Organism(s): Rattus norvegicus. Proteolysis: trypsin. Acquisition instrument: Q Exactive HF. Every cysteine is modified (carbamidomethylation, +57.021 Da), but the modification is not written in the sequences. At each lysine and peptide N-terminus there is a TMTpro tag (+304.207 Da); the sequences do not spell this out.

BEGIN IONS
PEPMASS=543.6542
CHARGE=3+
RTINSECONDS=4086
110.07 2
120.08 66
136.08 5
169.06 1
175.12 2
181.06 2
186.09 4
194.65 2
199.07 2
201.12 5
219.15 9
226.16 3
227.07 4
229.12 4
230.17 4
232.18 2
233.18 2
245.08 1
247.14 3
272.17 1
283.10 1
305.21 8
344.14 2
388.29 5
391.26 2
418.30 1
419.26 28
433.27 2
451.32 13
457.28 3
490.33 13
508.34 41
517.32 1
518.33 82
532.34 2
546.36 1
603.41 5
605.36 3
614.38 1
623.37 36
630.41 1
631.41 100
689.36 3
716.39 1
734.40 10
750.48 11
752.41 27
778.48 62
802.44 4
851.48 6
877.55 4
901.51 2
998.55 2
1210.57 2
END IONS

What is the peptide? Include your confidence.
NVLFVEDGK - high, 99%

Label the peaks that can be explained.
F immonium (120.08), int. VE-CO (201.12), int. FV-CO (219.15), y1++ (226.16), int. ED-H2O (227.07), int. VE (229.12), int. ED (245.08), int. FV (247.14), intact tag (305.21), int. VED (344.14), a1 (391.26), b1 (419.26), y1 (451.32), a2 (490.33), y2 (508.34), b2 (518.33), a3 (603.41), y3-H2O (605.36), b3-NH3 (614.38), y3 (623.37), b3 (631.41), y4-H2O (734.40), a4 (750.48), y4 (752.41), b4 (778.48), y5 (851.48), b5 (877.55), y6 (998.55)

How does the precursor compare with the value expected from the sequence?
Theoretical m/z = 543.6550, thus error = -1.4 ppm.

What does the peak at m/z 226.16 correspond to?
m/z 226.16 is due to y1++, that is, the last residue (K), charge 2+.

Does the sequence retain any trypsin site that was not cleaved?
None.

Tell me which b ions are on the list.
b1, b2, b3, b4 and b5.